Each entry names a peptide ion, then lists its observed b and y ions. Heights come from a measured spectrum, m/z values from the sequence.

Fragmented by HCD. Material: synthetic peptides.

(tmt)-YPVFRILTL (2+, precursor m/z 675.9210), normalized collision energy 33
pico 393.234 intens. 1000 (b1)
pico 446.766 intens. 250 (b5++)
pico 559.850 intens. 125 (b7++)
pico 589.355 intens. 125 (b3)
pico 610.374 intens. 125 (b8++)
pico 958.608 intens. 1000 (y8)

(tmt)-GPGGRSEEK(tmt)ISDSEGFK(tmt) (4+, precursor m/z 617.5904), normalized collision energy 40
pico 262.176 intens. 40 (y2++)
pico 287.192 intens. 180 (b1)
pico 327.698 intens. 210 (b5++)
pico 371.214 intens. 30 (b6++)
pico 376.276 intens. 540 (y1)
pico 435.735 intens. 140 (b7++)
pico 441.266 intens. 90 (b3)
pico 452.926 intens. 40 (b9+++)
pico 490.621 intens. 30 (b10+++)
pico 498.287 intens. 90 (b4)
pico 500.256 intens. 110 (b8++)
pico 519.631 intens. 60 (b11+++)
pico 523.344 intens. 160 (y2)
pico 557.974 intens. 1000 (b12+++)
pico 580.366 intens. 530 (y3)
pico 586.984 intens. 50 (b13+++)
pico 629.999 intens. 100 (b14+++)
pico 649.006 intens. 70 (b15+++)
pico 654.388 intens. 10 (b5)
pico 657.358 intens. 30 (y13+++)
pico 678.885 intens. 30 (b9++)
pico 698.029 intens. 20 (b16+++)
pico 709.408 intens. 100 (y4)
pico 727.723 intens. 30 (y16+++)
pico 734.924 intens. 50 (y9++)
pico 735.427 intens. 50 (b10++)
pico 796.440 intens. 410 (y5)
pico 799.445 intens. 50 (y10++)
pico 836.457 intens. 80 (b12++)
pico 863.967 intens. 20 (y11++)
pico 907.483 intens. 50 (y12++)
pico 911.467 intens. 50 (y6)
pico 944.494 intens. 20 (b14++)
pico 973.005 intens. 40 (b15++)
pico 998.499 intens. 90 (y7)
pico 999.506 intens. 70 (b8)
pico 1014.044 intens. 20 (y14++)
pico 1042.555 intens. 40 (y15++)
pico 1111.583 intens. 20 (y8)

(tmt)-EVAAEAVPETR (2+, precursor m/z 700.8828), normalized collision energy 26
pico 175.119 intens. 160 (y1)
pico 276.167 intens. 1000 (y2)
pico 359.213 intens. 320 (b1)
pico 458.281 intens. 250 (b2)
pico 502.262 intens. 260 (y4)
pico 529.318 intens. 170 (b3)
pico 600.355 intens. 120 (b4)
pico 672.367 intens. 270 (y6)
pico 729.398 intens. 340 (b5)
pico 800.435 intens. 270 (b6)
pico 801.410 intens. 150 (y7)
pico 872.447 intens. 140 (y8)
pico 899.504 intens. 640 (b7)
pico 943.484 intens. 220 (y9)
pico 1042.553 intens. 200 (y10)
pico 1125.599 intens. 410 (b9)
pico 1226.647 intens. 40 (b10)

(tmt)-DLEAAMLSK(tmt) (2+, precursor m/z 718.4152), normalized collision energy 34
pico 345.197 intens. 1000 (b1)
pico 376.276 intens. 480 (y1)
pico 458.281 intens. 360 (b2)
pico 463.308 intens. 670 (y2)
pico 576.392 intens. 400 (y3)
pico 587.324 intens. 740 (b3)
pico 658.361 intens. 500 (b4)
pico 707.432 intens. 380 (y4)
pico 729.398 intens. 630 (b5)
pico 778.469 intens. 300 (y5)
pico 849.507 intens. 330 (y6)
pico 860.439 intens. 360 (b6)
pico 973.523 intens. 210 (b7)
pico 978.549 intens. 160 (y7)
pico 1060.555 intens. 70 (b8)
pico 1091.633 intens. 150 (y8)

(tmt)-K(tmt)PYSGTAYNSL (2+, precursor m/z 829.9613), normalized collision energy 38
pico 132.102 intens. 50 (y1)
pico 219.134 intens. 150 (y2)
pico 333.177 intens. 30 (y3)
pico 496.302 intens. 220 (b5++)
pico 546.826 intens. 1000 (b6++)
pico 582.345 intens. 980 (b7++)
pico 587.428 intens. 760 (b1)
pico 663.877 intens. 260 (b8++)
pico 684.481 intens. 10 (b2)
pico 720.898 intens. 290 (b9++)
pico 764.414 intens. 30 (b10++)
pico 847.544 intens. 40 (b3)
pico 934.576 intens. 30 (b4)
pico 991.598 intens. 60 (b5)
pico 1072.495 intens. 20 (y10)
pico 1092.645 intens. 110 (b6)
pico 1163.682 intens. 110 (b7)
pico 1326.746 intens. 30 (b8)

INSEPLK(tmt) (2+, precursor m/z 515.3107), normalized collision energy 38
pico 228.134 intens. 250 (b2)
pico 315.166 intens. 120 (b3)
pico 376.276 intens. 430 (y1)
pico 489.360 intens. 160 (y2)
pico 586.413 intens. 1000 (y3)
pico 715.455 intens. 40 (y4)
pico 802.487 intens. 190 (y5)

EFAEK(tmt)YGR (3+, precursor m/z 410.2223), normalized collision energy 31
pico 175.119 intens. 150 (y1)
pico 198.106 intens. 20 (y3++)
pico 232.140 intens. 240 (y2)
pico 277.118 intens. 20 (b2)
pico 376.734 intens. 630 (y4++)
pico 395.204 intens. 330 (y3)
pico 441.256 intens. 500 (y5++)
pico 476.774 intens. 1000 (y6++)
pico 550.309 intens. 100 (y7++)

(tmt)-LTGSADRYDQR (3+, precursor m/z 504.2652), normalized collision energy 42
pico 175.119 intens. 190 (y1)
pico 303.178 intens. 1000 (y2)
pico 343.254 intens. 120 (b1)
pico 369.188 intens. 80 (y5++)
pico 418.204 intens. 30 (y3)
pico 444.302 intens. 50 (b2)
pico 465.764 intens. 70 (b7++)
pico 501.323 intens. 100 (b3)
pico 547.296 intens. 10 (b8++)
pico 581.268 intens. 60 (y4)
pico 584.771 intens. 20 (y10++)
pico 588.355 intens. 110 (b4)
pico 604.809 intens. 250 (b9++)
pico 659.393 intens. 30 (b5)
pico 668.838 intens. 20 (b10++)
pico 774.419 intens. 60 (b6)

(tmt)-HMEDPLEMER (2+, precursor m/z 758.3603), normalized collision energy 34
pico 175.119 intens. 200 (y1)
pico 367.229 intens. 170 (b1)
pico 420.200 intens. 70 (b5++)
pico 435.202 intens. 90 (y3)
pico 476.742 intens. 30 (b6++)
pico 498.270 intens. 60 (b2)
pico 541.263 intens. 50 (b7++)
pico 564.245 intens. 10 (y4)
pico 627.312 intens. 90 (b3)
pico 742.339 intens. 720 (b4)
pico 774.381 intens. 1000 (y6)
pico 839.392 intens. 20 (b5)
pico 889.408 intens. 40 (y7)
pico 952.476 intens. 30 (b6)
pico 1018.451 intens. 40 (y8)
pico 1081.519 intens. 70 (b7)
pico 1149.491 intens. 110 (y9)
pico 1212.559 intens. 20 (b8)
pico 1341.602 intens. 50 (b9)

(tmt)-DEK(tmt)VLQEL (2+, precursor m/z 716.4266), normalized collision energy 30
pico 132.102 intens. 30 (y1)
pico 261.145 intens. 10 (y2)
pico 345.197 intens. 190 (b1)
pico 389.203 intens. 40 (y3)
pico 465.787 intens. 290 (b4++)
pico 474.240 intens. 100 (b2)
pico 522.329 intens. 420 (b5++)
pico 586.358 intens. 780 (b6++)
pico 650.879 intens. 1000 (b7++)
pico 831.498 intens. 30 (b3)
pico 930.566 intens. 60 (b4)
pico 958.613 intens. 50 (y6)
pico 1043.650 intens. 70 (b5)
pico 1087.656 intens. 70 (y7)
pico 1171.709 intens. 20 (b6)

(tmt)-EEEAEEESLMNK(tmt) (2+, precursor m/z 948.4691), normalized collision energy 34
pico 359.213 intens. 820 (b1)
pico 376.276 intens. 870 (y1)
pico 488.255 intens. 760 (b2)
pico 490.319 intens. 900 (y2)
pico 617.298 intens. 1000 (b3)
pico 621.359 intens. 830 (y3)
pico 688.335 intens. 520 (b4)
pico 734.443 intens. 360 (y4)
pico 817.378 intens. 830 (b5)
pico 821.475 intens. 670 (y5)
pico 946.420 intens. 690 (b6)
pico 950.518 intens. 500 (y6)
pico 1075.463 intens. 680 (b7)
pico 1079.560 intens. 430 (y7)
pico 1162.495 intens. 480 (b8)
pico 1208.603 intens. 280 (y8)
pico 1275.579 intens. 320 (b9)
pico 1279.640 intens. 390 (y9)
pico 1406.620 intens. 260 (b10)
pico 1408.683 intens. 220 (y10)
pico 1520.662 intens. 140 (b11)
pico 1537.725 intens. 180 (y11)

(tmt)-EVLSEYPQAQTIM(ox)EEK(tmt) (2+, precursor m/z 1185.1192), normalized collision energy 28
pico 359.213 intens. 214 (b1)
pico 376.276 intens. 214 (y1)
pico 458.281 intens. 286 (b2)
pico 505.318 intens. 143 (y2)
pico 571.365 intens. 357 (b3)
pico 634.361 intens. 71 (y3)
pico 658.397 intens. 143 (b4)
pico 781.396 intens. 143 (y4)
pico 787.440 intens. 643 (b5)
pico 950.503 intens. 1000 (b6)
pico 995.528 intens. 71 (y6)
pico 1123.587 intens. 71 (y7)
pico 1419.735 intens. 357 (y10)

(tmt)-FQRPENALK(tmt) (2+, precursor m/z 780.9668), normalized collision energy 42
pico 376.276 intens. 1000 (y1)
pico 377.239 intens. 610 (b1)
pico 489.360 intens. 305 (y2)
pico 501.272 intens. 68 (b6++)
pico 505.297 intens. 576 (b2)
pico 528.822 intens. 51 (y7++)
pico 536.790 intens. 68 (b7++)
pico 560.397 intens. 169 (y3)
pico 592.851 intens. 34 (y8++)
pico 661.398 intens. 491 (b3)
pico 674.440 intens. 271 (y4)
pico 803.482 intens. 85 (y5)
pico 887.494 intens. 356 (b5)
pico 900.535 intens. 661 (y6)
pico 1001.537 intens. 102 (b6)
pico 1072.574 intens. 119 (b7)
pico 1185.658 intens. 153 (b8)

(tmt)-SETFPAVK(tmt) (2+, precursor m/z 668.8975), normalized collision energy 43
pico 317.202 intens. 450 (b1)
pico 322.221 intens. 20 (y4++)
pico 376.276 intens. 1000 (y1)
pico 446.245 intens. 920 (b2)
pico 475.344 intens. 410 (y2)
pico 546.381 intens. 150 (y3)
pico 547.292 intens. 900 (b3)
pico 643.434 intens. 980 (y4)
pico 694.361 intens. 470 (b4)
pico 790.502 intens. 100 (y5)
pico 791.414 intens. 80 (b5)
pico 862.451 intens. 180 (b6)
pico 891.550 intens. 50 (y6)
pico 961.519 intens. 50 (b7)
pico 1020.593 intens. 20 (y7)